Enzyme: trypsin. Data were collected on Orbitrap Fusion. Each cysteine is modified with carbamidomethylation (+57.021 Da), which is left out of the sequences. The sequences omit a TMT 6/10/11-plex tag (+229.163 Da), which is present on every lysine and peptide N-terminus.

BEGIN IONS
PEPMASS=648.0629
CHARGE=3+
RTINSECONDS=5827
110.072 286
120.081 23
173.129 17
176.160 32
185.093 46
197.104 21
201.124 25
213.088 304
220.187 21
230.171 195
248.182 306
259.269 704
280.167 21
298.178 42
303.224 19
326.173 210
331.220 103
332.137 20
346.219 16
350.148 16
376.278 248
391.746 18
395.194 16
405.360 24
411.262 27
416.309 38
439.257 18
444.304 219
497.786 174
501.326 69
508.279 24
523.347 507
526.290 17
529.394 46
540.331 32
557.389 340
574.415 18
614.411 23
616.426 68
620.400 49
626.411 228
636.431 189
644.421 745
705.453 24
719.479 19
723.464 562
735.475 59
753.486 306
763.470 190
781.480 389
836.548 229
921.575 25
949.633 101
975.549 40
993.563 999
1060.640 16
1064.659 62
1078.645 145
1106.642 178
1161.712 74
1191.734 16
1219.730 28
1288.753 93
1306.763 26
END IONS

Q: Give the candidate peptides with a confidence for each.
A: TLLSHPDLLSIFK (0.99)

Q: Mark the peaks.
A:
| m/z | ion |
|---|---|
| 110.072 | imm(H) |
| 120.081 | imm(F) |
| 173.129 | int(LS-CO) |
| 185.093 | int(PD-CO) |
| 201.124 | int(LS) |
| 213.088 | int(PD) |
| 230.171 | cleaved tag |
| 303.224 | a1 |
| 326.173 | int(PDL) |
| 331.220 | b1 |
| 350.148 | int(HPD) |
| 376.278 | y1 |
| 416.309 | a2 |
| 439.257 | int(PDLL) |
| 444.304 | b2 |
| 523.347 | y2 |
| 526.290 | int(PDLLS) |
| 529.394 | a3 |
| 557.389 | b3 |
| 616.426 | a4 |
| 626.411 | b4-H2O |
| 636.431 | y3 |
| 644.421 | b4 |
| 705.453 | y4-H2O |
| 723.464 | y4 |
| 753.486 | a5 |
| 763.470 | b5-H2O |
| 781.480 | b5 |
| 836.548 | y5 |
| 949.633 | y6 |
| 975.549 | b7-H2O |
| 993.563 | b7 |
| 1064.659 | y7 |
| 1078.645 | a8 |
| 1106.642 | b8 |
| 1161.712 | y8 |
| 1191.734 | a9 |
| 1219.730 | b9 |
| 1288.753 | b10-H2O |
| 1306.763 | b10 |

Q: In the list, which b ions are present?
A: b1, b2, b3, b4, b5, b7, b8, b9 and b10.

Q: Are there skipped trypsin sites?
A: None present.

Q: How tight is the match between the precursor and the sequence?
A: Compared with the calculated m/z (648.0641), the error amounts to -1.9 ppm.